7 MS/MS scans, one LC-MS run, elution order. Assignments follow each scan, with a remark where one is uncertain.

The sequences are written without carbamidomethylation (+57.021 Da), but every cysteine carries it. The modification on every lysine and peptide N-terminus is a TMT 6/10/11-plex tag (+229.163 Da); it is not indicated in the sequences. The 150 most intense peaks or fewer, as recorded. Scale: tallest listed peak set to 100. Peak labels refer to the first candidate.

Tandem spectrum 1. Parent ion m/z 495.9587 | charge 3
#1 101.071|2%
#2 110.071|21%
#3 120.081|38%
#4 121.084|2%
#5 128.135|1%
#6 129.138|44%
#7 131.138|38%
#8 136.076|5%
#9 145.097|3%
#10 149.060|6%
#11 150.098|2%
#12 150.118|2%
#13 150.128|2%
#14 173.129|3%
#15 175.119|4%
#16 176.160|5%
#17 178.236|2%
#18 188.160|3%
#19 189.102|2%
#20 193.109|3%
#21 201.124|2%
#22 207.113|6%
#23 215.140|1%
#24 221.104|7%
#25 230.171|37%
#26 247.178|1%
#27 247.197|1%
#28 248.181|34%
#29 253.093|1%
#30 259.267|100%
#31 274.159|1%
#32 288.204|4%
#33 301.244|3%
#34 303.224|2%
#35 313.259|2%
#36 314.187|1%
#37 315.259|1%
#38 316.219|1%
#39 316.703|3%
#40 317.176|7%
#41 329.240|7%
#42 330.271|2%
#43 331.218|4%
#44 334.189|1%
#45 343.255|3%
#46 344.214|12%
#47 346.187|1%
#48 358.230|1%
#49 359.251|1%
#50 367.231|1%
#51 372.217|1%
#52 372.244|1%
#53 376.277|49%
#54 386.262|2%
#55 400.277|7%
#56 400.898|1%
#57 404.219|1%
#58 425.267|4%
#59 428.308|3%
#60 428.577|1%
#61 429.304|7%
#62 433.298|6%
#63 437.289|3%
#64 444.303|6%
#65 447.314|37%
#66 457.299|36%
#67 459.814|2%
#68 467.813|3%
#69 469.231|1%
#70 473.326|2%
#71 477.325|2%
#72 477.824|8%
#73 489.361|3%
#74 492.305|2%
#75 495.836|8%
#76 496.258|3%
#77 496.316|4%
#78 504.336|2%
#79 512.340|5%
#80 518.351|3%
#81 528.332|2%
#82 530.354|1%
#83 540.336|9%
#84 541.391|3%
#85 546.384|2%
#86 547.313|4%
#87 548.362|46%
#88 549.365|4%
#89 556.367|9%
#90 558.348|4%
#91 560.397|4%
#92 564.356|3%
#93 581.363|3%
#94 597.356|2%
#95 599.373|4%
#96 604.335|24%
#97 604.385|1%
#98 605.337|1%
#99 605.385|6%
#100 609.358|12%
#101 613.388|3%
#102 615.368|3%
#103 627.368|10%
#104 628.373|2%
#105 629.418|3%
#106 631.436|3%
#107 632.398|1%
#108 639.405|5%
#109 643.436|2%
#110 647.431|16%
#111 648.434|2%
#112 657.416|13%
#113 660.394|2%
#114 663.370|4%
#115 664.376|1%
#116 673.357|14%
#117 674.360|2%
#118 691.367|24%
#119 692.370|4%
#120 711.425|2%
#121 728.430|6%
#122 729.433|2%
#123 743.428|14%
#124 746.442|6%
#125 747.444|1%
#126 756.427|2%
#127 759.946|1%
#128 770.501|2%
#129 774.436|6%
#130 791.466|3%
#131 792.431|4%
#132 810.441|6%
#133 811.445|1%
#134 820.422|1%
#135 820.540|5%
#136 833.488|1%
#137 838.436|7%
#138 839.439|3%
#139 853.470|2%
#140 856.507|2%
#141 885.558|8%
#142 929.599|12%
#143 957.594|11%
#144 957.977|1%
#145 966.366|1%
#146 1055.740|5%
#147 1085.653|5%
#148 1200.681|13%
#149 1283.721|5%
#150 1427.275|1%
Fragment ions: 376.277: y1+; 548.362: y3+; 129.138: reporter; 131.138: reporter; 120.081: immonium F; 447.314: y2+; 230.171: tag ion; 457.299: b2+; 691.367: b4+; 604.335: b3+; 647.431: y4+; 673.357: b4-H2O+; 344.214: b1+; 627.368: b4-CH4SO+; 540.336: b3-CH4SO+; 838.436: b5+; 429.304: a2+; 810.441: a5+; 774.436: b5-CH4SO+; 663.370: a4+; 549.365: y3+ M+1; 692.370: b4+ M+1; 629.418: y4-H2O+; 839.439: b5+ M+1; 121.084: immonium F M+1; 674.360: b4-H2O+ M+1; 628.373: b4-CH4SO+ M+1; 648.434: y4+ M+1; 664.376: a4+ M+1; 605.337: b3+ M+1; 820.422: b5-H2O+; 316.219: a1+; 128.135: reporter; 530.354: y3-H2O+; 359.251: y1-NH3+; 811.445: a5+ M+1
Possible identities:
1) NLM(+15.99)SFVTAK picked at isotope +1, firm, 99%
Monoisotopic mass: 1483.8474 Da

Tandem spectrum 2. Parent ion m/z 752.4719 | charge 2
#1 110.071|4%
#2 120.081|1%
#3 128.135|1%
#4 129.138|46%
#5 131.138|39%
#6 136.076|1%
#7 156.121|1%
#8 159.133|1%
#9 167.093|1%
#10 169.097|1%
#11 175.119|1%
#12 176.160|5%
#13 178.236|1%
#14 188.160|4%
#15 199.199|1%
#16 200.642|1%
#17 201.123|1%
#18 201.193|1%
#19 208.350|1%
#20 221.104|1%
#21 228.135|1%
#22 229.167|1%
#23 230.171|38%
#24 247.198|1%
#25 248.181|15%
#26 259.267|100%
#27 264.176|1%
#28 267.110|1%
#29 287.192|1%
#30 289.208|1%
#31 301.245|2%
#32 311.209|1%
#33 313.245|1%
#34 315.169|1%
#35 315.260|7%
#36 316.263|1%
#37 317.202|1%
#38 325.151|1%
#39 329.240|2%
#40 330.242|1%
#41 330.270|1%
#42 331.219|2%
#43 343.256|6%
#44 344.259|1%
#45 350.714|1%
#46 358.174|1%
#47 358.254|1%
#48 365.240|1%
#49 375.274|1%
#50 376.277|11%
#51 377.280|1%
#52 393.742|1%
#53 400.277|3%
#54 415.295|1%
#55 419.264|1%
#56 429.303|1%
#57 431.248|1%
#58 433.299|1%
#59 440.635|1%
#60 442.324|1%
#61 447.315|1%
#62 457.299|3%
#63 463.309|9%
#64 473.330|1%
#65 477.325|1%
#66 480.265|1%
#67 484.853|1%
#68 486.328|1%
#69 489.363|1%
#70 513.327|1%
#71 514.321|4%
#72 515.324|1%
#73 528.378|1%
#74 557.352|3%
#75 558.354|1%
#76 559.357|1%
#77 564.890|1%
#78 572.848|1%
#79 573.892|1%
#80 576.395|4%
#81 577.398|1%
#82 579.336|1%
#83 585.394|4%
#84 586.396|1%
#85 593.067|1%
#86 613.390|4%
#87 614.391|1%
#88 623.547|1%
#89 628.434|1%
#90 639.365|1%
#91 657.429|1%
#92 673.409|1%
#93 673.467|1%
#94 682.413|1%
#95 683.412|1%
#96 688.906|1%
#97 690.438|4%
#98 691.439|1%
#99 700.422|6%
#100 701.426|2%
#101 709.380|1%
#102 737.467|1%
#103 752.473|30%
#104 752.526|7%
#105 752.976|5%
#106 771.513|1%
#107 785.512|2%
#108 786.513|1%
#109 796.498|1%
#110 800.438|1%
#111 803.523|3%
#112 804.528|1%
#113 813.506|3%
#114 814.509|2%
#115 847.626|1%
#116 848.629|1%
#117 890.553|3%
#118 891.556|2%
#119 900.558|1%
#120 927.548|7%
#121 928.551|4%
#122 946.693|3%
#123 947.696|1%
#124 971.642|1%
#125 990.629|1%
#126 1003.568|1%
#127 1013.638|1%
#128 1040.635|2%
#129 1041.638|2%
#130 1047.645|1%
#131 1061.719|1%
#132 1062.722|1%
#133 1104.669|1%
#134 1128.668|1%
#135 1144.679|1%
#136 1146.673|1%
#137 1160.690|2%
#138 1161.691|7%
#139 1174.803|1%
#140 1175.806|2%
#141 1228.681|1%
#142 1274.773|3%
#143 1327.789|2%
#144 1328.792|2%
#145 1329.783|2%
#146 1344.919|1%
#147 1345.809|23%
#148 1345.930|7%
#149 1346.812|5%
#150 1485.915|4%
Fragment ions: 129.138: reporter; 131.138: reporter; 230.171: tag ion; 376.277: y1+; 463.309: y2+; 927.548: b8+; 1161.691: y10+ M+1; 315.260: a1+; 343.256: b1+; 700.422: b6+; 514.321: b4+; 585.394: a5+; 690.438: y4+; 928.551: b8+ M+1; 613.390: b5+; 576.395: y3+; 890.553: y6+; 457.299: b3+; 400.277: b2+; 813.506: b7+; 803.523: y5+; 891.556: y6+ M+1; 1040.635: b9+; 701.426: b6+ M+1; 1160.690: y10+; 785.512: y5-H2O+; 1041.638: b9+ M+1; 814.509: b7+ M+1; 691.439: y4+ M+1; 515.324: b4+ M+1; 682.413: b6-H2O+; 804.528: y5+ M+1; 486.328: a4+; 577.398: y3+ M+1; 377.280: y1+ M+1; 614.391: b5+ M+1; 673.409: y4-NH3+; 128.135: reporter; 786.513: y5-H2O+ M+1; 315.169: int(SLN); 586.396: a5+ M+1; 429.303: a3+; 316.263: a1+ M+1; 683.412: b6-H2O+ M+1; 344.259: b1+ M+1
Possible identities:
1) LGGGVSLNLSK picked at isotope +1, firm, 99%
Monoisotopic mass: 1501.9234 Da

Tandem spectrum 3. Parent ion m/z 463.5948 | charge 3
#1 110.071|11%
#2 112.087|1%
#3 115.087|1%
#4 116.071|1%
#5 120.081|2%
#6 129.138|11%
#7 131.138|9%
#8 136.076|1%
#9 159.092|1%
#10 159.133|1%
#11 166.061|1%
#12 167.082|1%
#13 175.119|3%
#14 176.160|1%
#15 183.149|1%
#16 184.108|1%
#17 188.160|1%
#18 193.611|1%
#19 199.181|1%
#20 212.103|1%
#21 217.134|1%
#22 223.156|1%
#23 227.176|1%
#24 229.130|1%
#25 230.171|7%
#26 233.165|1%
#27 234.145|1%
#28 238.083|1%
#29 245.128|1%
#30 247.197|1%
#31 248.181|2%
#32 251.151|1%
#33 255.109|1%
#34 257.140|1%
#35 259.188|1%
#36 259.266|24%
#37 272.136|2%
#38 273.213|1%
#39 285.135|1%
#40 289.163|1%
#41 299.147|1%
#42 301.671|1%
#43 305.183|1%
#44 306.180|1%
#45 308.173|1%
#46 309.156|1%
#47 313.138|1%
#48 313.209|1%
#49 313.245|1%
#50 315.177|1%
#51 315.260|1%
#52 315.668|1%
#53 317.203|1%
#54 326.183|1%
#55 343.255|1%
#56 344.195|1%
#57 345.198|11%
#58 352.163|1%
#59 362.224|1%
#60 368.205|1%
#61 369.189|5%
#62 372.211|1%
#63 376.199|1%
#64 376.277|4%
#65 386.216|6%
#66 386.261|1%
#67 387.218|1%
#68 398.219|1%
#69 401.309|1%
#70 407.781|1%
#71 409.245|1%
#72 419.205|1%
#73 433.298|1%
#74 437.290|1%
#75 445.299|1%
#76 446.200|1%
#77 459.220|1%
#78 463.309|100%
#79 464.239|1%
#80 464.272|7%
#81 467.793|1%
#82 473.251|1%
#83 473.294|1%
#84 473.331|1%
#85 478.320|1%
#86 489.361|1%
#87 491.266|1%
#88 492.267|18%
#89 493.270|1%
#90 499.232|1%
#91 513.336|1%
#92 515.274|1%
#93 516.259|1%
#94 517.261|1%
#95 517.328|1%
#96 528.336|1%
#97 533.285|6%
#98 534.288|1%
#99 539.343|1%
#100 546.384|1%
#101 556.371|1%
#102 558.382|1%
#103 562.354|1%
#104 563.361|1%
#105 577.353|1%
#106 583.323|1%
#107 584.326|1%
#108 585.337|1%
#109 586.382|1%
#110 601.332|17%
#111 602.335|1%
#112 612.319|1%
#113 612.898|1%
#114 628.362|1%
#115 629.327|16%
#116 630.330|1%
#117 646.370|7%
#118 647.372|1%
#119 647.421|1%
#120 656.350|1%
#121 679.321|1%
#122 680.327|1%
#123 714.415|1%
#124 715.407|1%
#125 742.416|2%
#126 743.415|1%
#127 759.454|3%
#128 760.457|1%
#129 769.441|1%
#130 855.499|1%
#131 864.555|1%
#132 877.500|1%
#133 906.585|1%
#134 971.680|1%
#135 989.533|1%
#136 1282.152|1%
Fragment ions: 492.267: b2+; 601.332: a3+; 629.327: b3+; 345.198: b1+; 110.071: immonium H; 129.138: reporter; 131.138: reporter; 230.171: tag ion; 646.370: y5+; 533.285: y4+; 386.216: y3+; 369.189: y3-NH3+; 175.119: y1+; 759.454: y6+; 120.081: immonium F; 272.136: y2-NH3+; 742.416: b4+; 212.103: int(PN); 516.259: y4-NH3+; 647.372: y5+ M+1; 199.181: int(LL-CO); 315.177: y5-NH3++; 714.415: a4+; 630.330: b3+ M+1; 760.457: y6+ M+1; 285.135: int(FH); 534.288: y4+ M+1; 257.140: int(FH-CO); 493.270: b2+ M+1; 289.163: y2+; 227.176: int(LL); 602.335: a3+ M+1; 245.128: int(FP); 368.205: y3-H2O+; 217.134: int(FP-CO); 184.108: int(PN-CO); 112.087: immonium R-NH3; 398.219: int(FHL); 193.611: y3++; 317.203: a1+; 223.156: int(HL-CO); 251.151: int(HL); 515.274: y4-H2O+; 517.261: y4-NH3+ M+1; 855.499: b5+; 387.218: y3+ M+1; 743.415: b4+ M+1
Possible identities:
1) DFHLLFPNR picked at isotope +1, firm, 99%
Monoisotopic mass: 1386.7611 Da

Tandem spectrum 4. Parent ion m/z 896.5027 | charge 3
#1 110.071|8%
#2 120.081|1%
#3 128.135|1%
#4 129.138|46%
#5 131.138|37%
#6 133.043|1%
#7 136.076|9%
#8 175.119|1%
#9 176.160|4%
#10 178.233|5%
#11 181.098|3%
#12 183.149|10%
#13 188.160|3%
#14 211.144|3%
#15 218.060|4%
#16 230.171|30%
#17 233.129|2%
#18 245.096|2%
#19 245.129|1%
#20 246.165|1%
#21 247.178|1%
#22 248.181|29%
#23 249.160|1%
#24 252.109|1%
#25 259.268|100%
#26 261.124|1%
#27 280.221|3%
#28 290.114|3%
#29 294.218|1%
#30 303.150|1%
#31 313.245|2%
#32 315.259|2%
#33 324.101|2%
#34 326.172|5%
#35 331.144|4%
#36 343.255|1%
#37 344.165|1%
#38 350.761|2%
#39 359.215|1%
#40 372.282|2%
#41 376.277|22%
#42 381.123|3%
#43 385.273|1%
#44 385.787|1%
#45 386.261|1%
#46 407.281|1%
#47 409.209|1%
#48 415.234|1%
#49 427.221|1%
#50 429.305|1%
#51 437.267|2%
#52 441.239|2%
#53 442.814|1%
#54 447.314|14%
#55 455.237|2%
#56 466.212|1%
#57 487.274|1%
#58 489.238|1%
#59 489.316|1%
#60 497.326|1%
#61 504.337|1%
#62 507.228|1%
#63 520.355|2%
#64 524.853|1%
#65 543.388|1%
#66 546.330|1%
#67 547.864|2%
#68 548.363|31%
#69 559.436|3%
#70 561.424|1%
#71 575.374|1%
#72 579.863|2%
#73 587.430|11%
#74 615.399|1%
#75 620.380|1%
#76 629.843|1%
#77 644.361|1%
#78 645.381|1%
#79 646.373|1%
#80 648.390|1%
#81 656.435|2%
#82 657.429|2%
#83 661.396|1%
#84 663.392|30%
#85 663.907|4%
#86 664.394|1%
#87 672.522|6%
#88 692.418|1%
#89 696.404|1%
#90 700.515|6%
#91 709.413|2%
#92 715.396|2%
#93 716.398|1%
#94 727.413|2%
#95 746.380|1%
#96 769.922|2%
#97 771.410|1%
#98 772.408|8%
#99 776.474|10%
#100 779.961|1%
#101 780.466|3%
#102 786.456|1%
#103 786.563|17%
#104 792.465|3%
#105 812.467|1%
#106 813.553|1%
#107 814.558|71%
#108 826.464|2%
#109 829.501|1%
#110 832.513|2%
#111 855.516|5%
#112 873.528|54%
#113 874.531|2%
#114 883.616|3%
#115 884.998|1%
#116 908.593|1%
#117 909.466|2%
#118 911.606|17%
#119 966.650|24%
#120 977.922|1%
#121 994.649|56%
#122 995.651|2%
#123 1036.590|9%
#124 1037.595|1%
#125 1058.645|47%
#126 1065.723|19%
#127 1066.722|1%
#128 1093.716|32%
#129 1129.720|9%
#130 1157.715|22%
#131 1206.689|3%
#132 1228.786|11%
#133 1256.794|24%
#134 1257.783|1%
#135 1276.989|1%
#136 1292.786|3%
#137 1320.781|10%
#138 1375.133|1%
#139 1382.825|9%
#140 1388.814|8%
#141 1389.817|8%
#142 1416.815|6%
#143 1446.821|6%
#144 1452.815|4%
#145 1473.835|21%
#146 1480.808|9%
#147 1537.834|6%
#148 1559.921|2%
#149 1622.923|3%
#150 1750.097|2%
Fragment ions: 814.558: b3+; 994.649: b5-CH4SO+; 873.528: y6+; 1058.645: b5+; 129.138: reporter; 131.138: reporter; 1093.716: b6-CH4SO+; 548.363: y3+; 230.171: tag ion; 663.392: y4+; 376.277: y1+; 1157.715: b6+; 1473.835: b9-CH4SO+; 911.606: b4+; 786.563: a3+; 447.314: y2+; 587.430: b1+; 183.149: int(PI-CO); 776.474: y5+; 1320.781: b7+; 1129.720: a6+; 1036.590: y7+; 1480.808: b8+; 136.076: immonium Y; 1416.815: b8-CH4SO+; 672.522: a2+; 700.515: b2+; 1537.834: b9+; 326.172: int(PID); 855.516: y6-H2O+; 331.144: int(CGL); 218.060: int(CG); 1452.815: a8+; 1292.786: a7+; 211.144: int(PI); 559.436: a1+; 381.123: int(YCG); 883.616: a4+; 1206.689: y9+; 350.761: b2++; 874.531: y6+ M+1; 245.096: int(PM(+15.99)); 995.651: b5-CH4SO+ M+1; 437.267: y6++; 324.101: int(YC); 233.129: int(YP-CO); 645.381: y4-H2O+; 261.124: int(YP); 128.135: reporter; 344.165: int(PM(+15.99)V); 664.394: y4+ M+1; 507.228: int(PM(+15.99)VY); 489.238: int(YPID); 427.221: int(PIDT); 429.305: y2-H2O+; 1037.595: y7+ M+1; 133.043: immonium C(cam); 294.218: b1++
Possible identities:
1) KLNPM(+15.99)VYCGLYPIDTAK picked at isotope +1, good, 95%
Monoisotopic mass: 2685.4843 Da

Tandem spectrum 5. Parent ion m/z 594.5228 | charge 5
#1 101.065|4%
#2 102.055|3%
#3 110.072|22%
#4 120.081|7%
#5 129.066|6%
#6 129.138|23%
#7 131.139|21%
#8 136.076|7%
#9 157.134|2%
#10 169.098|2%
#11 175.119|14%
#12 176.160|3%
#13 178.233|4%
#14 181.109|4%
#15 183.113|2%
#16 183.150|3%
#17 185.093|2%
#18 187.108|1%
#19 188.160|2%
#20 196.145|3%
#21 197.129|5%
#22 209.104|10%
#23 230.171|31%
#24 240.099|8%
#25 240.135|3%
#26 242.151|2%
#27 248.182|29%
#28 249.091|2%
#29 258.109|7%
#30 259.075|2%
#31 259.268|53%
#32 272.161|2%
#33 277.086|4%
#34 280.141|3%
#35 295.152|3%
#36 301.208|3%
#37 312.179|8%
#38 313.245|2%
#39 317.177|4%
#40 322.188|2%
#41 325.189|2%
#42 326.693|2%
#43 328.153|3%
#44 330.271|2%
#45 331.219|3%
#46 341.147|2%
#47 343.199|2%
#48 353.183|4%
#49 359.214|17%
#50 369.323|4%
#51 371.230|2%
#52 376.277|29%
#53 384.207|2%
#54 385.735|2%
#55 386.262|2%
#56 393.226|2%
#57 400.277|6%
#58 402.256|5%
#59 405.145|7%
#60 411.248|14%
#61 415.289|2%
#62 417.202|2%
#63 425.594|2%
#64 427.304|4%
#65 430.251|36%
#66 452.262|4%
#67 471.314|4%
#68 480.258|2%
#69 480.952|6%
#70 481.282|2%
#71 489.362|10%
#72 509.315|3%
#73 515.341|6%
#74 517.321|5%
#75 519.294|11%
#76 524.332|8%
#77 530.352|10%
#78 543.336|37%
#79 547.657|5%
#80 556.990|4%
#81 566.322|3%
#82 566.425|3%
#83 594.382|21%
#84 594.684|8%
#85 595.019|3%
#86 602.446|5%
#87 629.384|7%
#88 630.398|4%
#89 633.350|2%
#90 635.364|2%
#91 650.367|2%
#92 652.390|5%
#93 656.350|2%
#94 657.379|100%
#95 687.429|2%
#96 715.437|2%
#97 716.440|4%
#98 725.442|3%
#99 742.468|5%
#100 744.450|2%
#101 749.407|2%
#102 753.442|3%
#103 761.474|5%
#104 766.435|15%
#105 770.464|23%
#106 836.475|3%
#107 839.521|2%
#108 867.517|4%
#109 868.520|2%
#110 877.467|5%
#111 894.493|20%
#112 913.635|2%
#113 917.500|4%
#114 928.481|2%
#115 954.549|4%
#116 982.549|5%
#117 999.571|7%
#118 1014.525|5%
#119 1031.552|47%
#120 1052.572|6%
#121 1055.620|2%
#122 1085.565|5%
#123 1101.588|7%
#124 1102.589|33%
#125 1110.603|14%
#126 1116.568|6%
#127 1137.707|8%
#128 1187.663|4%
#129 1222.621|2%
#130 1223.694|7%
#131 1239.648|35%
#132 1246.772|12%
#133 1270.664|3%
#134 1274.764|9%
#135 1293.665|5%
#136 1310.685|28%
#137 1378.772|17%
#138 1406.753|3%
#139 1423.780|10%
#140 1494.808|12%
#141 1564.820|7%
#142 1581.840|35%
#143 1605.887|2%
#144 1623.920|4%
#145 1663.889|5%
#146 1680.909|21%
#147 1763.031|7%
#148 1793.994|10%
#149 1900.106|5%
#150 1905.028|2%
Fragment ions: 657.379: b4+; 1031.552: y8+; 543.336: b3+; 430.251: b2+; 1239.648: y10+; 1581.840: y14+; 1102.589: y9+; 230.171: tag ion; 1310.685: y11+; 129.138: reporter; 770.464: b5+; 110.072: immonium H; 1680.909: y15+; 131.139: reporter; 894.493: y7+; 359.214: b1+; 766.435: y6+; 175.119: y1+; 1110.603: b8-CH4SO+; 411.248: y3+; 1494.808: y13+; 209.104: int(AH); 1423.780: y12+; 1793.994: y16+; 312.179: y2+; 524.332: y4+; 240.099: int(EQ-H2O); 629.384: a4+; 1101.588: b18++; 1564.820: y14-NH3+; 258.109: int(EQ); 405.145: int(M(+15.99)EQ); 1223.694: b9-CH4SO+; 515.341: a3+; 982.549: b7-CH4SO+; 652.390: y5+; 742.468: a5+; 402.256: a2+; 1014.525: y8-NH3+; 1085.565: y9-NH3+; 877.467: y7-NH3+; 1293.665: y11-NH3+; 1663.889: y15-NH3+; 277.086: int(M(+15.99)E); 181.109: int(AH-CO); 917.500: b6+; 295.152: y2-NH3+; 280.141: int(AHA); 102.055: immonium E; 331.219: a1+; 1406.753: y12-NH3+; 1270.664: b9-NH3+; 753.442: b5-NH3+; 249.091: int(M(+15.99)E-CO); 749.407: y6-NH3+; 272.161: int(SAI); 1905.028: y17-NH3+; 371.230: int(IVSA); 393.226: int(AIAH); 343.199: int(SAIA); 259.075: int(M(+15.99)E-H2O); 169.098: int(VS-H2O); 322.188: int(IAH); 635.364: y5-NH3+; 417.202: int(AHAH); 242.151: int(QI); 187.108: int(VS)
Possible identities:
1) EALNIM(+15.99)EQIVSAIAHAHQNQIVHR picked at isotope +1, firm, 99%
Monoisotopic mass: 2966.5711 Da

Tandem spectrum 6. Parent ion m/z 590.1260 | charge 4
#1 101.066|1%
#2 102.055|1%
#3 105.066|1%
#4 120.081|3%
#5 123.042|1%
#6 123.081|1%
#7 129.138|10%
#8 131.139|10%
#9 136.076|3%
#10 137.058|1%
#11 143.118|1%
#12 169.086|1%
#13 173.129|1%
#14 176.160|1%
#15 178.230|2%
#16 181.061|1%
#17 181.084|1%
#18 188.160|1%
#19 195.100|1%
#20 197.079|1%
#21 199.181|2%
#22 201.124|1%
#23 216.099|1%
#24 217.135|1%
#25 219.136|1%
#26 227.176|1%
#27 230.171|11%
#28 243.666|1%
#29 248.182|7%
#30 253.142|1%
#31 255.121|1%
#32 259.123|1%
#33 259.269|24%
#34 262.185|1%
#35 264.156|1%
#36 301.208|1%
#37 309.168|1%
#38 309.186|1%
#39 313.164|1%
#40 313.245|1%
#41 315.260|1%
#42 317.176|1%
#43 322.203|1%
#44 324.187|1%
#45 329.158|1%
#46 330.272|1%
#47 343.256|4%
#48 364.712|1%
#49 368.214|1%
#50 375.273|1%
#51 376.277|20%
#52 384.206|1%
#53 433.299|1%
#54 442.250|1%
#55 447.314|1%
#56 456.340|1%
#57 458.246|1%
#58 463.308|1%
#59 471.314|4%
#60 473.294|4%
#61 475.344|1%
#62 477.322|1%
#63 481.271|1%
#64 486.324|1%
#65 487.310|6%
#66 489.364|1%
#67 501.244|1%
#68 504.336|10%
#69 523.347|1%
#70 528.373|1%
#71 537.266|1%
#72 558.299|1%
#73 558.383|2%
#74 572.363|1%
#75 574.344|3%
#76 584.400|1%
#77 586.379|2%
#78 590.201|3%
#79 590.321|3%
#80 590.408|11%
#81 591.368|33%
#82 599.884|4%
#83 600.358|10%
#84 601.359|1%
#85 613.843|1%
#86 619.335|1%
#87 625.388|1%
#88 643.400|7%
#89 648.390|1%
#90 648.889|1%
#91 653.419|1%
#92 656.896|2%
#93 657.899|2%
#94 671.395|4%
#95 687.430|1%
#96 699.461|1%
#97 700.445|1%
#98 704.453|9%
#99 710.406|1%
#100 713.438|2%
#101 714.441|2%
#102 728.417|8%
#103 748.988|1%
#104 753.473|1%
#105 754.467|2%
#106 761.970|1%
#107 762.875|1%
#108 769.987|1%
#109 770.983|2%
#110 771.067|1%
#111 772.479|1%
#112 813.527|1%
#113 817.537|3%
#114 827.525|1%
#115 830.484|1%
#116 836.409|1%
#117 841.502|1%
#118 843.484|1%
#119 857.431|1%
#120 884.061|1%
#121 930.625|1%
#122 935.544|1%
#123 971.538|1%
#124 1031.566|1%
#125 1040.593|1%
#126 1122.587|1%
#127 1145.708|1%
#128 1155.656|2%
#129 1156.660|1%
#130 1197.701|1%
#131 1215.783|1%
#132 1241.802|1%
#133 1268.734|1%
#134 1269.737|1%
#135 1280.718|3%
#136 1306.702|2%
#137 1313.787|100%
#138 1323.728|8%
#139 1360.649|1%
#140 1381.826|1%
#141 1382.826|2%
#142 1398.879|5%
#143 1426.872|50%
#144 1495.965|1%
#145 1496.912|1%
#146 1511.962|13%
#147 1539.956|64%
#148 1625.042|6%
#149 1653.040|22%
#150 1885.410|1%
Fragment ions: 1313.787: b8+; 1539.956: b10+; 1426.872: b9+; 1653.040: b11+; 376.277: y1+; 1511.962: a10+; 230.171: tag ion; 600.358: b3+; 504.336: y2+; 129.138: reporter; 131.139: reporter; 704.453: y4+; 728.417: b5+; 643.400: a4+; 1625.042: a11+; 487.310: y2-NH3+; 1398.879: a9+; 473.294: int(KD); 599.884: b7++; 471.314: b2+; 671.395: b4+; 343.256: b1+; 817.537: y5+; 574.344: y3-NH3+; 586.379: y12+++; 199.181: int(IL-CO); 528.373: int(GIK); 315.260: a1+; 201.124: int(IS); 648.889: b8-NH3++; 227.176: int(IL); 216.099: int(SQ); 572.363: a3+; 930.625: y6+; 699.461: int(IKDI); 601.359: b3+ M+1; 486.324: y2-H2O+; 687.430: y4-NH3+; 841.502: b6+; 710.406: b5-H2O+; 648.390: b8-H2O++; 102.055: immonium E; 173.129: int(IS-CO); 761.970: b10-NH3++
Possible identities:
1) LQEAGIKDILLISQK picked at isotope +1, firm, 99%
Monoisotopic mass: 2355.4710 Da

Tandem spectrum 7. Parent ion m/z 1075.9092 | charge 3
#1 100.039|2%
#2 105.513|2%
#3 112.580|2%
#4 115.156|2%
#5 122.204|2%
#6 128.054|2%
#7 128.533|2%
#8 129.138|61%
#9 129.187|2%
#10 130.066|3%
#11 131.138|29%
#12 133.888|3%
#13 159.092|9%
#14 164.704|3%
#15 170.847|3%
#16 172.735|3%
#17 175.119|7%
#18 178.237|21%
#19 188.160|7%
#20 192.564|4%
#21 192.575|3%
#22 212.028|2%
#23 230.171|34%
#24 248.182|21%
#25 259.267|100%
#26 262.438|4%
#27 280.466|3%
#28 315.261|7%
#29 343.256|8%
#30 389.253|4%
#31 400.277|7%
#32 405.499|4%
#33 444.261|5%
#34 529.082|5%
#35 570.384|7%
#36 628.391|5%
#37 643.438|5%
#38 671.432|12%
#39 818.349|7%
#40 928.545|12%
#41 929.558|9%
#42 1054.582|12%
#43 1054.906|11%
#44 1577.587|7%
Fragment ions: 129.138: reporter; 230.171: tag ion; 131.138: reporter; 928.545: b7+; 671.432: b5+; 159.092: immonium W; 343.256: b1+; 315.261: a1+; 175.119: y1+; 570.384: b4+; 400.277: b2+; 643.438: a5+; 389.253: y3+
Possible identities:
1) IGLGTWAIGGTM(+15.99)WGGTDEKTSIETIR picked at isotope +1, fair, 75%
2) IGLGTWAIGGTMW(+15.99)GGTDEKTSIETIR picked at isotope +1, speculative, 15%

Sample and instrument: Biological source: Bacillus subtilis PY79. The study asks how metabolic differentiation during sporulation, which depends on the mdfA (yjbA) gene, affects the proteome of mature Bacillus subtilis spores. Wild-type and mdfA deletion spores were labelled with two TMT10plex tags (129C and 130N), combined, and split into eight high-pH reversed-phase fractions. Sample conditions: strain: PY79; material: mature spores; extract: high pH reversed-phase peptide fraction; fraction: 7. Proteolysis was carried out with trypsin. Acquisition was done on Orbitrap Fusion.